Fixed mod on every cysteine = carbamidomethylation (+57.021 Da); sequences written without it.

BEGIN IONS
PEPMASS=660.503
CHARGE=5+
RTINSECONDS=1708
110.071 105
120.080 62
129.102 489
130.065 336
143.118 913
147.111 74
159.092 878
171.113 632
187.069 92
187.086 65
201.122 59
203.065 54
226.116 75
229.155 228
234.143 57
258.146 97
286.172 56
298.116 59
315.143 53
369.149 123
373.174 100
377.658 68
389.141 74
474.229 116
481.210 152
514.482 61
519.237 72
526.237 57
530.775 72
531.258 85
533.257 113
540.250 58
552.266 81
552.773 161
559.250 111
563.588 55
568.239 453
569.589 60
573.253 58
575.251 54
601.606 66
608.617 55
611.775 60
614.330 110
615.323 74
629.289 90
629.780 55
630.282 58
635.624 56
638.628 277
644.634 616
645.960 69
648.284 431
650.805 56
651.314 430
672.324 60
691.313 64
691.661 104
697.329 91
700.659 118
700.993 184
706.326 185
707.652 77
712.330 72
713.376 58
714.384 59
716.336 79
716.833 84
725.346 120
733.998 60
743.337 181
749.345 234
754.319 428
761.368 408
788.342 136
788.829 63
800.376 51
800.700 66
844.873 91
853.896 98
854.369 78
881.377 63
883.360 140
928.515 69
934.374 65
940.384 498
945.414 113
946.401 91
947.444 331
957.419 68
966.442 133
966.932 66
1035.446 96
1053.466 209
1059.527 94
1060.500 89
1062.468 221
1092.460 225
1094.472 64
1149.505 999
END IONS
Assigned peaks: 147.111 y1+ +K | 234.143 y2+ +S | 481.210 y4+ +SC | 568.239 y5+ +S | 754.319 y6+ +W | 377.658 y6++ | 883.360 y7+ +E | 940.384 y8+ +G | 1053.466 y9+ +L | 713.376 b7+ | 725.346 b13++ | 853.896 b15++ +PC | 569.589 b15+++ | 966.442 b17++ +PQ | 644.634 b17+++ | 749.345 b19+++ +WQ | 129.102 y1-H2O+ | 369.149 y6-NH3++ | 1035.446 y9-H2O+ | 788.342 y13-NH3++ | 716.336 b13-H2O++ | 716.833 b13-NH3++ | 844.873 b15-H2O++ | 201.122 a2+ | 110.071 H immonium | 159.092 W immonium
Peptide matches:
* EVKPASTRPCADHPCPQWQLGEWSSCSK (0.90)
Chemical formula: C140H212N42O45S3
Calculated mass: 3297.4754 Da
Matched intensity: 35%
Cleavages seen: 12 of 27
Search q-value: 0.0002
Taxon: Homo sapiens
Order taken from the database: E1-T7, R8-H13, P14-C15, P16-Q17, W18-Q19, S25-C26

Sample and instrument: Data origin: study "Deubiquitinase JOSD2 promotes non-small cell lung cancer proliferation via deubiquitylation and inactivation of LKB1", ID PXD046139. Species of origin: Homo sapiens. Sample conditions: material: cell lysate affinity pull-down. The digestion used trypsin. The instrument in this experiment was Q Exactive Plus; ions were fragmented by HCD.